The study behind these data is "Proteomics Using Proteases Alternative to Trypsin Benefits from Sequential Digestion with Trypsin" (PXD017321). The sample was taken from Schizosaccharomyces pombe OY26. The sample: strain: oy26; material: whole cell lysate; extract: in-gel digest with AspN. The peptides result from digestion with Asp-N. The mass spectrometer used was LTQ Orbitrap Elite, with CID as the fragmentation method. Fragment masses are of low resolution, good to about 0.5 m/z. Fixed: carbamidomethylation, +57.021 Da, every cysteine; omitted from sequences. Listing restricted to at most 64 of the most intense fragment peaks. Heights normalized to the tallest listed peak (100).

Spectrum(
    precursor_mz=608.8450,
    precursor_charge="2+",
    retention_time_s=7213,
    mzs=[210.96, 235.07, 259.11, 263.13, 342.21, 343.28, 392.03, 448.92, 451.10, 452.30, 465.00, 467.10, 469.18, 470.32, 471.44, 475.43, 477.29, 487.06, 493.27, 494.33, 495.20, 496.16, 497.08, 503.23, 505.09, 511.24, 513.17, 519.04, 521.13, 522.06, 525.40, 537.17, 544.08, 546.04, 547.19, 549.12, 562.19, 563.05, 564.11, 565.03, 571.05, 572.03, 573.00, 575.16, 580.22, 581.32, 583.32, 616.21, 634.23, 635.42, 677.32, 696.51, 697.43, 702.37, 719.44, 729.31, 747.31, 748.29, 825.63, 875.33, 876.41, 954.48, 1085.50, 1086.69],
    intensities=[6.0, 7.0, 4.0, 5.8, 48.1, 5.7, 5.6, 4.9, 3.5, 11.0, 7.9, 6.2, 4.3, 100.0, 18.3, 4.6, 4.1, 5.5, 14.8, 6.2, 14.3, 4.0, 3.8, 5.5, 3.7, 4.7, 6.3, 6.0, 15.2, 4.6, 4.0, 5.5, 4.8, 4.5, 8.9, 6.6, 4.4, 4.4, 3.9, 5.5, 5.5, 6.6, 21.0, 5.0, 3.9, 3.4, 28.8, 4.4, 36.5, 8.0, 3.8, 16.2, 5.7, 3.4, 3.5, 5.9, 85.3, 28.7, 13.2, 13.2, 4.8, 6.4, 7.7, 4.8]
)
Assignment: DFEELIKPLL
How sure: 0.99
Alternatives: -
Modifications: none; Elemental formula: C58H93N11O17; Bond coverage: 7 of 9; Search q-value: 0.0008; Source protein: Heat shock protein homolog pss1 (pss1, O59838); Species: Schizosaccharomyces pombe; Termini: one end was not made by the enzyme
Assigned peaks:
235.07,a2
263.13,b2
342.21,y3
392.03,b3
452.30,y4-18
470.32,y4
471.44,y4+i
493.27,a4
503.23,b4-18
521.13,b4
522.06,b4+i
583.32,y5
616.21,b5-18
634.23,b5
635.42,b5+i
696.51,y6
697.43,y6+i
729.31,b6-18
747.31,b6
748.29,b6+i
825.63,y7
875.33,b7
876.41,b7+i
1085.50,b9
1086.69,b9+i